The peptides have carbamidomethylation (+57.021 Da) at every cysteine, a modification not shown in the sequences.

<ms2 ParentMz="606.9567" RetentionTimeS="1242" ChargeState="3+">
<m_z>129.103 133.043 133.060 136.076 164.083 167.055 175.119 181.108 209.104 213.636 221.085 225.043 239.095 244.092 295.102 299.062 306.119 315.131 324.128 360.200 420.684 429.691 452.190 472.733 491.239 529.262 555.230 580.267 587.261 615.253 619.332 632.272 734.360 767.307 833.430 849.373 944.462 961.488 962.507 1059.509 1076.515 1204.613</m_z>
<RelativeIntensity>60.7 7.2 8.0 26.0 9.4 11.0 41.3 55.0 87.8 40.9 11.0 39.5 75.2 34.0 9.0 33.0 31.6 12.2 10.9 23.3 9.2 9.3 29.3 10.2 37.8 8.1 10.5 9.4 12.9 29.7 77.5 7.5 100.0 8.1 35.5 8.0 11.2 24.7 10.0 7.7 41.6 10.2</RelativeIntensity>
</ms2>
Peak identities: y1+ 175.119; y3+ 360.200; y4+ 491.239; y5+ 619.332; y6+ 734.360; y7+ 833.430; y8+ 961.488; y9+ 1076.515; y10+ 1204.613; b2+ 209.104; b3+ 324.128; b4+ 452.190; b5+ 615.253; b7++ 429.691; y8-NH3+ 944.462; y8-NH3++ 472.733; b3-H2O+ 306.119; b7-H2O++ 420.684; a2+ 181.108; a5+ 587.261; int. DQ 244.092; int. ADQ 315.131; imm(Y) 136.076
Suggested sequence: HADQYKDQVDKMNAR (0.99)
PTMs: none; Chemical formula: C75H119N25O26S; Calculated mass: 1817.8479 Da; Matched intensity: 67%; From protein: Myosin motor domain-containing protein (DPMN_026642, A0A9D4RDQ0); Organism: Dreissena polymorpha; Neutral mass: 1817.848 Da; Order taken from the database: H1-A2, N13-A14

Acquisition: Species of origin: Dreissena polymorpha. The peptides come from proteins digested with trypsin. For these measurements the instrument was Q Exactive HF.